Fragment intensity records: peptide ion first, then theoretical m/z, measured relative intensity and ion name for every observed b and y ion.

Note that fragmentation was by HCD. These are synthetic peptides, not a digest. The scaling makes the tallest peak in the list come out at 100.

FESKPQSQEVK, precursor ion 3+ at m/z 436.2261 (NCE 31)
* 147.113 : 41 [y1]
* 246.181 : 23 [y2]
* 277.118 : 10 [b2]
* 408.217 : 29 [y7^2]
* 472.264 : 9 [y8^2]
* 515.780 : 10 [y9^2]
* 580.301 : 11 [y10^2]
* 590.314 : 18 [y5]
* 718.373 : 10 [y6]
* 815.426 : 100 [y7]

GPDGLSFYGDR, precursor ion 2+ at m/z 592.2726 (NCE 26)
* 155.081 : 11 [b2]
* 175.119 : 6 [y1]
* 270.108 : 28 [b3]
* 290.146 : 2 [y2]
* 327.130 : 11 [b4]
* 347.167 : 12 [y3]
* 429.211 : 1 [y7^2]
* 440.214 : 20 [b5]
* 510.231 : 18 [y4]
* 527.246 : 5 [b6]
* 563.762 : 15 [y10^2]
* 657.299 : 26 [y5]
* 674.314 : 2 [b7]
* 744.331 : 100 [y6]
* 837.378 : 2 [b8]
* 857.415 : 14 [y7]
* 914.437 : 26 [y8]
* 1009.426 : 1 [b10]
* 1029.464 : 26 [y9]

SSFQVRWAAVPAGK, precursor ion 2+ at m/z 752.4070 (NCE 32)
* 147.113 : 9 [y1]
* 204.134 : 40 [y2]
* 275.171 : 14 [y3]
* 322.140 : 2 [b3]
* 372.224 : 100 [y4]
* 450.198 : 2 [b4]
* 471.293 : 4 [y5]
* 481.746 : 3 [b8^2]
* 517.264 : 4 [b9^2]
* 542.330 : 2 [y6]
* 615.325 : 1 [b11^2]
* 665.375 : 3 [y12^2]
* 705.368 : 6 [b6]
* 799.446 : 2 [y8]
* 891.447 : 2 [b7]
* 955.547 : 3 [y9]
* 962.484 : 6 [b8]
* 1033.521 : 28 [b9]
* 1132.590 : 76 [b10]
* 1182.674 : 1 [y11]
* 1300.680 : 8 [b12]
* 1357.701 : 5 [b13]

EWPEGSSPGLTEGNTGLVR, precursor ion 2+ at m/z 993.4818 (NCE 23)
* 175.119 : 3 [y1]
* 274.187 : 1 [y2]
* 316.129 : 1 [b2]
* 444.293 : 1 [y4]
* 542.225 : 1 [b4]
* 545.341 : 1 [y5]
* 607.330 : 2 [y12^2]
* 650.846 : 1 [y13^2]
* 686.278 : 4 [b6]
* 716.405 : 3 [y7]
* 773.310 : 5 [b7]
* 787.394 : 1 [y16^2]
* 835.921 : 100 [y17^2]
* 845.448 : 1 [y8]
* 928.961 : 1 [y18^2]
* 946.495 : 7 [y9]
* 1040.468 : 2 [b10]
* 1213.654 : 22 [y12]
* 1300.686 : 6 [y13]
* 1387.718 : 1 [y14]
* 1444.739 : 3 [y15]
* 1670.834 : 1 [y17]

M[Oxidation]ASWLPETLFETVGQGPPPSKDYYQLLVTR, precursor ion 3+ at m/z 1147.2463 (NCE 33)
* 175.119 : 20 [y1]
* 219.080 : 75 [b2]
* 276.167 : 8 [y2]
* 306.112 : 33 [b3]
* 375.235 : 8 [y3]
* 488.319 : 9 [y4]
* 492.191 : 20 [b4]
* 605.275 : 12 [b5]
* 790.428 : 7 [y13^2]
* 838.954 : 12 [y14^2]
* 867.465 : 13 [y15^2]
* 960.005 : 16 [y17^2]
* 1009.539 : 7 [y18^2]
* 1055.588 : 17 [y8]
* 1060.063 : 9 [y19^2]
* 1170.615 : 8 [y9]
* 1198.118 : 16 [y21^2]
* 1254.660 : 5 [y22^2]
* 1305.184 : 10 [y23^2]
* 1418.232 : 100 [y25^2]
* 1474.774 : 30 [y26^2]
* 1482.795 : 7 [y12]
* 1567.813 : 8 [y27^2]
* 1579.848 : 10 [y13]
* 1676.901 : 19 [y14]
* 1919.002 : 9 [y17]

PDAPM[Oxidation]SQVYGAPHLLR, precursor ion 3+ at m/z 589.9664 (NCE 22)
* 175.119 : 9 [y1]
* 213.087 : 35 [b2]
* 284.124 : 64 [b3]
* 288.203 : 4 [y2]
* 318.203 : 63 [y5^2]
* 353.722 : 8 [y6^2]
* 382.232 : 14 [y7^2]
* 401.287 : 5 [y3]
* 463.764 : 49 [y8^2]
* 513.298 : 16 [y9^2]
* 528.212 : 16 [b5]
* 538.346 : 5 [y4]
* 620.844 : 13 [y11^2]
* 635.399 : 81 [y5]
* 684.306 : 7 [b13^2]
* 694.361 : 8 [y12^2]
* 706.436 : 9 [y6]
* 742.888 : 100 [y13^2]
* 763.457 : 57 [y7]
* 778.406 : 40 [y14^2]
* 797.390 : 8 [b15^2]
* 835.920 : 25 [y15^2]
* 842.371 : 44 [b8]
* 926.521 : 47 [y8]
* 1025.589 : 8 [y9]
* 1062.456 : 10 [b10]
* 1133.493 : 8 [b11]

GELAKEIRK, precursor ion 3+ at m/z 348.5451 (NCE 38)
* 147.113 : 8 [y1]
* 187.071 : 15 [b2]
* 208.653 : 6 [y3^2]
* 303.214 : 14 [y2]
* 337.221 : 14 [y5^2]
* 372.740 : 9 [y6^2]
* 416.298 : 48 [y3]
* 545.341 : 100 [y4]
* 673.436 : 26 [y5]
* 744.473 : 26 [y6]

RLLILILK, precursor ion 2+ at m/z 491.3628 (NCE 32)
* 147.113 : 50 [y1]
* 260.197 : 68 [y2]
* 496.361 : 19 [b4]
* 609.445 : 83 [b5]
* 722.529 : 100 [b6]
* 835.613 : 37 [b7]

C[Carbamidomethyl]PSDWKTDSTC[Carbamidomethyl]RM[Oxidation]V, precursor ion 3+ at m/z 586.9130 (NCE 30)
* 118.086 : 10 [y1]
* 345.123 : 15 [b3]
* 460.150 : 35 [b4]
* 495.703 : 15 [b8^2]
* 581.253 : 100 [y4]
* 650.295 : 51 [y10^2]
* 682.301 : 22 [y5]
* 707.808 : 18 [y11^2]
* 751.324 : 79 [y12^2]
* 769.333 : 40 [y6]
* 799.851 : 71 [y13^2]
* 884.360 : 37 [y7]
* 985.408 : 54 [y8]

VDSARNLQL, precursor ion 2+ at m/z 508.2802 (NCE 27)
* 132.102 : 32 [y1]
* 215.103 : 68 [b2]
* 260.160 : 13 [y2]
* 302.135 : 6 [b3]
* 322.162 : 3 [b6^2]
* 378.704 : 15 [b7^2]
* 442.733 : 18 [b8^2]
* 529.273 : 9 [b5]
* 643.316 : 18 [b6]
* 714.426 : 14 [y6]
* 756.400 : 83 [b7]
* 801.458 : 100 [y7]
* 884.458 : 53 [b8]
* 916.485 : 68 [y8]

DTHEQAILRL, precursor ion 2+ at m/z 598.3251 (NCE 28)
* 132.102 : 1 [y1]
* 217.082 : 2 [b2]
* 288.203 : 9 [y2]
* 354.141 : 23 [b3]
* 401.287 : 11 [y3]
* 483.183 : 20 [b4]
* 490.288 : 100 [y8^2]
* 514.371 : 12 [y4]
* 532.778 : 26 [b9^2]
* 540.812 : 44 [y9^2]
* 585.408 : 23 [y5]
* 611.242 : 10 [b5]
* 682.279 : 10 [b6]
* 713.467 : 46 [y6]
* 795.363 : 7 [b7]
* 842.509 : 59 [y7]
* 908.447 : 4 [b8]
* 979.568 : 7 [y8]

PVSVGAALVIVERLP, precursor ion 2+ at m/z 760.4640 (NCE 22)
* 116.071 : 4 [y1]
* 197.128 : 7 [b2]
* 229.155 : 6 [y2]
* 284.160 : 5 [b3]
* 383.229 : 6 [b4]
* 385.256 : 5 [y3]
* 440.250 : 2 [b5]
* 511.287 : 4 [b6]
* 514.298 : 7 [y4]
* 582.325 : 6 [b7]
* 613.367 : 8 [y5]
* 646.390 : 32 [b13^2]
* 695.409 : 8 [b8]
* 702.932 : 100 [b14^2]
* 726.451 : 14 [y6]
* 794.477 : 9 [b9]
* 825.519 : 12 [y7]
* 907.561 : 6 [b10]
* 938.603 : 8 [y8]
* 1006.630 : 3 [b11]
* 1009.640 : 6 [y9]
* 1080.678 : 3 [y10]
* 1135.672 : 2 [b12]
* 1137.699 : 10 [y11]
* 1236.767 : 2 [y12]
* 1291.773 : 3 [b13]
* 1323.799 : 7 [y13]
* 1404.857 : 3 [b14]